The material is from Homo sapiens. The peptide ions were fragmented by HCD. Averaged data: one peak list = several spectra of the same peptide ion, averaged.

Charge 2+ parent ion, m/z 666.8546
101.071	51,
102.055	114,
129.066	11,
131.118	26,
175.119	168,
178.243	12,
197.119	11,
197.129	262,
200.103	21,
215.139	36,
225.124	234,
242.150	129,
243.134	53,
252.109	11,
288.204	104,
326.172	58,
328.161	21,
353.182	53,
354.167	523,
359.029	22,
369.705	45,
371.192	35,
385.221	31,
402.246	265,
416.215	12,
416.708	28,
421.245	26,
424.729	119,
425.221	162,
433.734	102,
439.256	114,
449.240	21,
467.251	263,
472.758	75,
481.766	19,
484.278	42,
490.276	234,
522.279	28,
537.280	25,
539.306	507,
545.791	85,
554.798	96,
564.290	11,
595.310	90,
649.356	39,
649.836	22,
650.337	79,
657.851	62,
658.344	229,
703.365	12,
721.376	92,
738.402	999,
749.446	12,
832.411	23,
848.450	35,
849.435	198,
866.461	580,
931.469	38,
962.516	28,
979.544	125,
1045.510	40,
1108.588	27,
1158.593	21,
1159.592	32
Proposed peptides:
  E(pyro)IELQAQHNLR: almost certain, 99%
Order taken from the database: E1-I2, A6-Q7
Peak annotations:
175.119	y1
288.204	y2
402.246	y3
539.306	y4
738.402	y6
369.705	y6 2+
866.461	y7
433.734	y7 2+
979.544	y8
490.276	y8 2+
1108.588	y9
554.798	y9 2+
225.124	b2
354.167	b3
467.251	b4
595.310	b5
931.469	b8
1045.510	b9
1158.593	b10
385.221	y3-NH3
522.279	y4-NH3
650.337	y5-NH3
721.376	y6-NH3
849.435	y7-NH3
425.221	y7-NH3 2+
962.516	y8-NH3
481.766	y8-NH3 2+
545.791	y9-H2O 2+
449.240	b4-H2O
197.129	a2
326.172	a3
439.256	a4
657.851	precursor-H2O 2+
658.344	precursor-NH3 2+
200.103	QA internal
215.139	IE-CO internal
242.150	LQ internal
243.134	IE internal
252.109	HN internal
328.161	QAQ internal
353.182	ELQ-H2O internal
371.192	ELQ internal
484.278	IELQ internal
101.071	imm. Q
102.055	imm. E